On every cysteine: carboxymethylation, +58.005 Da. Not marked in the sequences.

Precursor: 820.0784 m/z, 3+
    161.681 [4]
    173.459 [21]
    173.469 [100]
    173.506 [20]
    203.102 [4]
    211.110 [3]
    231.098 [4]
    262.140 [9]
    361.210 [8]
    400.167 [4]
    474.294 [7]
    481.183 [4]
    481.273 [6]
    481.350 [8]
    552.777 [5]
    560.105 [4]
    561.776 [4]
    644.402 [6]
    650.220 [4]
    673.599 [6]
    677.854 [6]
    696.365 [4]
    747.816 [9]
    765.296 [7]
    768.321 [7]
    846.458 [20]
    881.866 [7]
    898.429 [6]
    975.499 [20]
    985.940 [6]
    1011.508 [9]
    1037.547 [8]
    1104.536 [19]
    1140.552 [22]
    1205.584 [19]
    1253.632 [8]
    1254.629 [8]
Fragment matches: 262.140 = y2 | 361.210 = y3 | 474.294 = y4 | 644.402 = y6 | 846.458 = y8 | 975.499 = y9 | 1104.536 = y10 | 552.777 = y10++ | 1205.584 = y11 | 898.429 = b9 | 1011.508 = b10 | 1140.552 = b11 | 1253.632 = b12 | 677.854 = b13++ | 561.776 = b11-H2O++ | 203.102 = int. TE-CO | 231.098 = int. TE | 1254.629 = b12 M+1
Proposed peptide: GSSTDVHTLLEITEESDAVLVDK
Probability correct: 0.99
Elemental formula: C104H172N26O42; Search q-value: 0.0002

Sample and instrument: Sample origin: Sus scrofa. Experimental condition: material: small intestinal submucosa; treatment: decellularized (commercial). The peptides come from proteins digested with trypsin. The peptides were measured on Orbitrap Fusion.